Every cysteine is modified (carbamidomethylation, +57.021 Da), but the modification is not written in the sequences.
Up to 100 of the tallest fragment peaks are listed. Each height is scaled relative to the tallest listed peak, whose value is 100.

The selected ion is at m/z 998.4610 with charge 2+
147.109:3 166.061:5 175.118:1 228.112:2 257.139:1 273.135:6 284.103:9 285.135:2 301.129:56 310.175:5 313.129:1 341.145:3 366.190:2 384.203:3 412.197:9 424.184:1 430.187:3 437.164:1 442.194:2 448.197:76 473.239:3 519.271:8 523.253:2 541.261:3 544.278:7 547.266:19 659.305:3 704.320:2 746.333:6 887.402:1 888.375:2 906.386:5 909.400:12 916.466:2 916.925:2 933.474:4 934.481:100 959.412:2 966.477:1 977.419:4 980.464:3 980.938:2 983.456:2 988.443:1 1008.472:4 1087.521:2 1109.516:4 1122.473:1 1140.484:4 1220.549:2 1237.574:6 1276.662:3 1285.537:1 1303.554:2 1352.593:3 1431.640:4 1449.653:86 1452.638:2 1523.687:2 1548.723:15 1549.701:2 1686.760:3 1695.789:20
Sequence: YHFVPDQTVYSDAYYK (confidence 99%)
Calculated monoisotopic mass: 1994.9050 Da
Precursor mass error: +1.2 ppm
Explained intensity: 68%
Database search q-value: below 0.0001
Protein match: FAS1 domain-containing protein (SMACR_01367, A0A8S8ZUV7)
Protein positions: 427-442
Observed mass: 1994.907 Da
Order not fixed by the main ion series: Y15-K16
Peaks accounted for:
1449.653	y12
448.197	b3
301.129	b2
1695.789	y14
547.266	b4
1548.723	y13
909.400	y7
519.271	a4
544.278	y4
1237.574	y10
746.333	y6
273.135	a2
310.175	y2
1431.640	y12-H2O
1109.516	y9
1008.472	y8
384.203	int. HFV
659.305	y5
1686.760	b14
541.261	int. PDQTV
1352.593	y11
473.239	y3
341.145	int. PDQ
430.187	b3-H2O
704.320	int. PDQTVY
285.135	int. HF
1220.549	y10-NH3
1523.687	b13
1087.521	b9
916.925	y15++
442.194	int. PDQT
1452.638	b12
257.139	int. HF-CO
887.402	b7
988.443	b8
437.164	int. YSDA

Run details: This one is from Sordaria macrospora. Recorded for this sample: strain: R19027 (wild type); genotype: wild type; genome: PRJNA391581; material: mycelium; time: 7 days; medium: BMM liquid medium; method: trypsin digestion, pH 8. Digestion: trypsin.